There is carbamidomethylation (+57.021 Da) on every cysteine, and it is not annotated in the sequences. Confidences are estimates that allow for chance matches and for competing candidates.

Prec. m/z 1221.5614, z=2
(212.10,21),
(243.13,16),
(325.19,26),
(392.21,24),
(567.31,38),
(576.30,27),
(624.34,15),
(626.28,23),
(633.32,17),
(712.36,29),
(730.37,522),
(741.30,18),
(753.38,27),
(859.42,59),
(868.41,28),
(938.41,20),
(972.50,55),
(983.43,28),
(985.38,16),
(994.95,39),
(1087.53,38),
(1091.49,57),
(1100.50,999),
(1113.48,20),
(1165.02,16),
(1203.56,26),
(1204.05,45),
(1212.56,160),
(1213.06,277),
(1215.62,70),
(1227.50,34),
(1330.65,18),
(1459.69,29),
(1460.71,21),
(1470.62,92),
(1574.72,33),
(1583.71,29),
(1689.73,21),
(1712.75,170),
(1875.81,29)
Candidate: LEPNLGEDDEDKDLEPGPSGTSK, probability 0.99
Formula: C101H160N26O44; Share of listed intensity explained: 95%; Bond coverage: 17 of 22; Stretches of unproven order: P3-N4, P18-S19, G20-K23
Peaks accounted for:
mz,ion
212.10,int(PN)
243.13,b2+
325.19,int(PNL)
392.21,y4+
567.31,b5+
576.30,y6+
624.34,b6+
626.28,int(PNLGED)
633.32,y7+
712.36,y8-H2O+
730.37,y8+
753.38,b7+
859.42,y9+
868.41,b8+
938.41,y18++
972.50,y10+
983.43,b9+
994.95,y19++
1087.53,y11+
1091.49,y21-H2O++
1100.50,y21++
1165.02,y22++
1212.56,precursor-H2O++
1213.06,precursor-NH3++
1215.62,y12+
1227.50,b11+
1330.65,y13+
1459.69,y14+
1470.62,b13+
1574.72,y15+
1583.71,b14+
1689.73,y16+
1712.75,b15+
1875.81,y18+

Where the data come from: Sample details: run type: standard. The data were collected using HCD fragmentation. Origin: chemical peptide synthesis.